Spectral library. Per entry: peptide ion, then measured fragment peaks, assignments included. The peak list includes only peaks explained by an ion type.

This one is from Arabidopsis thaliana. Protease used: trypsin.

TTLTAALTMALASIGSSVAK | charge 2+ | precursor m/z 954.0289
```text
	x=147.113 y=0.061 <y1>
	x=173.092 y=0.115 <internal TA>
	x=185.092 y=0.105 <b2-H2O>
	x=200.138 y=0.057 <y2-H2O>
	x=203.102 y=0.060 <b2>
	x=215.138 y=0.111 <internal TL>
	x=218.150 y=0.097 <y2>
	x=298.175 y=0.146 <b3-H2O>
	x=357.212 y=0.072 <internal LTAA>
	x=399.224 y=0.078 <b4-H2O>
	x=404.250 y=0.083 <y4>
	x=417.229 y=0.068 <b4>
	x=458.260 y=0.059 <y10-NH3++>
	x=470.261 y=0.132 <b5-H2O>
	x=473.270 y=0.074 <y5-H2O>
	x=488.271 y=0.094 <b5>
	x=491.283 y=0.166 <y5>
	x=541.299 y=0.245 <b6-H2O>
	x=548.304 y=0.276 <y6>
	x=559.311 y=0.164 <b6>
	x=654.381 y=0.110 <b7-H2O>
	x=661.388 y=0.181 <y7>
	x=672.388 y=0.102 <b7>
	x=748.420 y=0.434 <y8>
	x=819.453 y=0.492 <y9>
	x=886.476 y=0.081 <b9-H2O>
	x=932.543 y=0.368 <y10>
	x=957.513 y=0.123 <b10-H2O>
	x=975.506 y=0.082 <b10>
	x=1003.575 y=0.474 <y11>
	x=1134.614 y=0.602 <y12>
	x=1235.663 y=1.000 <y13>
	x=1348.752 y=0.539 <y14>
	x=1419.781 y=0.410 <y15>
```
Chance of being right: 0.99

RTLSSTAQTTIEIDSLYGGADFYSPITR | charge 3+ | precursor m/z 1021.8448
```text
	x=215.139 y=0.056 <internal TL>
	x=486.302 y=0.331 <y4>
	x=515.268 y=0.092 <b10-H2O++>
	x=573.341 y=0.313 <y5>
	x=580.820 y=0.089 <b11++>
	x=645.335 y=0.156 <b12++>
	x=717.384 y=0.135 <b7>
	x=736.395 y=0.327 <y6>
	x=759.394 y=0.127 <b14++>
	x=793.905 y=0.137 <b15-H2O++>
	x=845.438 y=0.152 <b8>
	x=883.463 y=0.246 <y7>
	x=946.498 y=0.094 <b9>
	x=998.489 y=0.377 <y8>
	x=1030.523 y=0.095 <b10-NH3>
	x=1047.540 y=0.187 <b10>
	x=1126.550 y=0.530 <y10>
	x=1160.627 y=0.250 <b11>
	x=1183.569 y=1.000 <y11>
	x=1289.661 y=0.491 <b12>
	x=1346.635 y=0.959 <y12>
	x=1717.888 y=0.263 <b16>
```
Chance of being right: 0.99